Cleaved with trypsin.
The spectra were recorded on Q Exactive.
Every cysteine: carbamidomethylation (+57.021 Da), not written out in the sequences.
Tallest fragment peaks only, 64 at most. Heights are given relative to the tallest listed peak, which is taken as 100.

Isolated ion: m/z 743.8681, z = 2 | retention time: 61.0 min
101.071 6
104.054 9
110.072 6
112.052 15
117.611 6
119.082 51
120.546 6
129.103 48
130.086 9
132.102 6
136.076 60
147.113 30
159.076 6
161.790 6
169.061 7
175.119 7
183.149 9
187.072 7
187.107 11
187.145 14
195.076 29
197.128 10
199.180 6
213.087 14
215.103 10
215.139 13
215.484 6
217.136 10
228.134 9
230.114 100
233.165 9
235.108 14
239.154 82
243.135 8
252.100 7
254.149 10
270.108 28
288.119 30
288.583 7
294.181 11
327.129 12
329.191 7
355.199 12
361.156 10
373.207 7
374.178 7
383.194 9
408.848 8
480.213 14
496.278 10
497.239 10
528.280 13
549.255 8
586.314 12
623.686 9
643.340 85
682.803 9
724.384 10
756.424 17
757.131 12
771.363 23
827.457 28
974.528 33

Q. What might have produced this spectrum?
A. TQMLELGADSFFK
Posterior probability: 0.99
Competing matches: none in contention

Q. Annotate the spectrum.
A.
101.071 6 imm. Q
104.054 9 imm. M
110.072 6 n/a
112.052 15 n/a
117.611 6 n/a
119.082 51 n/a
120.546 6 n/a
129.103 48 y_1-H2O
130.086 9 y_1-NH3
132.102 6 n/a
136.076 60 n/a
147.113 30 y_1
159.076 6 n/a
161.790 6 n/a
169.061 7 n/a
175.119 7 n/a
183.149 9 n/a
187.072 7 n/a
187.107 11 n/a
187.145 14 n/a
195.076 29 n/a
197.128 10 n/a
199.180 6 n/a
213.087 14 b_2-NH3
215.103 10 n/a
215.139 13 n/a
215.484 6 n/a
217.136 10 n/a
228.134 9 n/a
230.114 100 b_2
233.165 9 n/a
235.108 14 n/a
239.154 82 n/a
243.135 8 n/a
252.100 7 n/a
254.149 10 n/a
270.108 28 n/a
288.119 30 n/a
288.583 7 n/a
294.181 11 y_2
327.129 12 n/a
329.191 7 n/a
355.199 12 n/a
361.156 10 b_3
373.207 7 n/a
374.178 7 n/a
383.194 9 n/a
408.848 8 n/a
480.213 14 n/a
496.278 10 n/a
497.239 10 n/a
528.280 13 y_4
549.255 8 n/a
586.314 12 n/a
623.686 9 n/a
643.340 85 n/a
682.803 9 n/a
724.384 10 n/a
756.424 17 n/a
757.131 12 n/a
771.363 23 y_7
827.457 28 n/a
974.528 33 n/a
Looks chimeric with: EGTLLFAIGPDNIK (2+, m/z 744.41): b_2 187.072 | b_3 288.119 | y_6 643.340 | y_7 756.424 | y_8 827.457 | y_9 974.528